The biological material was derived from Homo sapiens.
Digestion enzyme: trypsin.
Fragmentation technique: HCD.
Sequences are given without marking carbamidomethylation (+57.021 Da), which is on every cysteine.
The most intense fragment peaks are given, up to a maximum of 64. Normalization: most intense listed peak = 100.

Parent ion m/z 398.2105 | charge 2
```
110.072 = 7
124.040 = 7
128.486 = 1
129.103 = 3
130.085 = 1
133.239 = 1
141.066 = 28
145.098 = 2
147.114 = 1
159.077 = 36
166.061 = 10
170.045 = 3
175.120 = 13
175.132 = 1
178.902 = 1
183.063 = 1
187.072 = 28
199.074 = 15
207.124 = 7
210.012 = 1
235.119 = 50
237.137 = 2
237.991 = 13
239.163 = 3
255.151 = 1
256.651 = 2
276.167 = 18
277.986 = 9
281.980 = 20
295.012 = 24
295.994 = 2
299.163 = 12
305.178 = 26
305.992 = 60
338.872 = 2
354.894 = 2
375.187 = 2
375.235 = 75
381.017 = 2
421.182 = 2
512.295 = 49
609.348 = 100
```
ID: GEPHVTR
Confidence in the match: near certain
Competing matches: none found
Mods: none
Molecular formula: C33H54N12O11
Mass error: +3.7 ppm
Share of listed intensity explained: 65%
Bonds covered: 5 of 6
Order not shown by the fragments: G1-E2
Labelled peaks: 609.348 y5, 375.235 y3, 235.119 int PH, 512.295 y4, 159.077 a2, 187.072 b2, 305.178 y5^2, 276.167 y2, 175.120 y1, 207.124 int PH-CO, 110.072 imm. H, 237.137 int HV, 256.651 y4^2, 421.182 b4